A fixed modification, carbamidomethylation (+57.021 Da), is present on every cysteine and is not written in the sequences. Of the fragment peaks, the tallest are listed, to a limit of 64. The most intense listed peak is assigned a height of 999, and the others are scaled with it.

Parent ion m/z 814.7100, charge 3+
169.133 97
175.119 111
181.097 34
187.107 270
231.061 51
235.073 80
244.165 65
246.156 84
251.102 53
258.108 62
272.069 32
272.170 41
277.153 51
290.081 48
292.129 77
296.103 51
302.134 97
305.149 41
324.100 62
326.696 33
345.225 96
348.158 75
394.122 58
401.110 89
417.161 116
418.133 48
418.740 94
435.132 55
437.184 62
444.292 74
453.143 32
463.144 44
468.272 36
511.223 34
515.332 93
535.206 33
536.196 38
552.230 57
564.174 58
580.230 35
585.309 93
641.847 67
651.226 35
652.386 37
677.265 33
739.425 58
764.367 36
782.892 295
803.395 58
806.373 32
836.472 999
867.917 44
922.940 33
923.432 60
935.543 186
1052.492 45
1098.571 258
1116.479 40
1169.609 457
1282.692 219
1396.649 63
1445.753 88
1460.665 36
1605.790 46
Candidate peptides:
- SVDDYQECYLAM[Dioxidation]VPSHAVVAR, probability 90%
Modified residues: dioxidation on M12
Formula: C104H160N28O36S2
Matched intensity: 79%
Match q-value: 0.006
From protein: Serotransferrin (TF, Q29443)
Precursor neutral mass: 2441.108 Da
Order not fixed by the main ion series: S1-V2
Ion assignments: 175.119 y1, 187.107 b2, 231.061 internal DD, 235.073 internal AM[Dioxidation], 246.156 y2, 258.108 internal QE, 272.069 internal EC-H2O, 277.153 internal YL, 290.081 internal EC, 292.129 internal YQ, 302.134 b3, 324.100 internal CY, 326.696 y6++, 345.225 y3, 348.158 internal LAM[Dioxidation], 394.122 internal DDY, 417.161 b4, 418.740 y8++, 435.132 internal ECY-H2O, 437.184 internal CYL, 444.292 y4, 453.143 internal ECY, 468.272 y9++, 511.223 internal YLAM[Dioxidation], 515.332 y5, 536.196 internal DYQE, 552.230 a5, 580.230 b5, 585.309 y11++, 641.847 y12++, 652.386 y6, 739.425 y7, 803.395 y14++, 836.472 y8, 867.917 y15++, 922.940 y16-H2O++, 923.432 y16-NH3++, 935.543 y9, 1098.571 y10, 1169.609 y11, 1282.692 y12, 1445.753 y13, 1605.790 y14

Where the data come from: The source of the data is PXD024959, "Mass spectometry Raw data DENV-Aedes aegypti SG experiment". Species listed for the study: Aedes aegypti and Dengue virus. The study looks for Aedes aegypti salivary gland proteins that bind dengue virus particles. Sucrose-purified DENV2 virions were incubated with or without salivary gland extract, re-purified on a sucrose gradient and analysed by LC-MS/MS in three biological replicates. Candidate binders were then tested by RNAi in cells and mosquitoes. Proteins were proteolysed with trypsin.